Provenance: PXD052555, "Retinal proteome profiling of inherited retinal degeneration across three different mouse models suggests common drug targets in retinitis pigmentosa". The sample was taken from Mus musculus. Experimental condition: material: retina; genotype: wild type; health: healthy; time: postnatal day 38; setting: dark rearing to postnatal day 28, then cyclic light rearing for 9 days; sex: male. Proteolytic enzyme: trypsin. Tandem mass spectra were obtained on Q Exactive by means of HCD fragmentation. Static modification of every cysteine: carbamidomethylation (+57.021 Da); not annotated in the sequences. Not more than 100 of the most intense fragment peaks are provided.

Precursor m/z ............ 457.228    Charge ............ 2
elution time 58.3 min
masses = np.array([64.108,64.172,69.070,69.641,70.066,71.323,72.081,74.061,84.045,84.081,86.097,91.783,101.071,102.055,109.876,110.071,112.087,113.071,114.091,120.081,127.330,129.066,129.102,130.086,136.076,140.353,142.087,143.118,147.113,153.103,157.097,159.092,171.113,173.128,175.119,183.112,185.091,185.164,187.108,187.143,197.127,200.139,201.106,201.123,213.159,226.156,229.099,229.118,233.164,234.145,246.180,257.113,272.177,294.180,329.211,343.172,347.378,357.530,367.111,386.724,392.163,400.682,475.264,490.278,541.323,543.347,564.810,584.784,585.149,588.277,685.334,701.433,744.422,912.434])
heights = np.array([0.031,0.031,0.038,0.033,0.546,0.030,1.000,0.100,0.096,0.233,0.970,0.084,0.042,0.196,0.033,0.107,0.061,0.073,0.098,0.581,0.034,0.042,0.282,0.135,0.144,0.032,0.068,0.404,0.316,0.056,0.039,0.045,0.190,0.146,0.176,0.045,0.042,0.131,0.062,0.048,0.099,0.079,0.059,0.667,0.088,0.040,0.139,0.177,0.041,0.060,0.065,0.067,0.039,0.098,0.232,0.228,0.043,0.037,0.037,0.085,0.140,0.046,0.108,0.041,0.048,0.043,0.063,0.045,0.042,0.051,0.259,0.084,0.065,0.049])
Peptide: VEPMYFK
Estimated confidence: favoured, 80%
Competing matches: something else, outside chance, 20%
Peak identities: 72.081 Imm-V, 201.123 a2, 120.081 Imm-F, 70.066 Imm-P, 147.113 y1, 129.102 y1-H2O, 685.334 y5, 84.081 Imm-K-NH3, 343.172 y5^2, 102.055 Imm-E, 229.118 b2, 136.076 Imm-Y, 392.163 internal PMY, 229.099 internal PM, 130.086 y1-NH3, 294.180 y2, 84.045 Imm-E-H2O, 201.106 internal PM-CO, 588.277 y4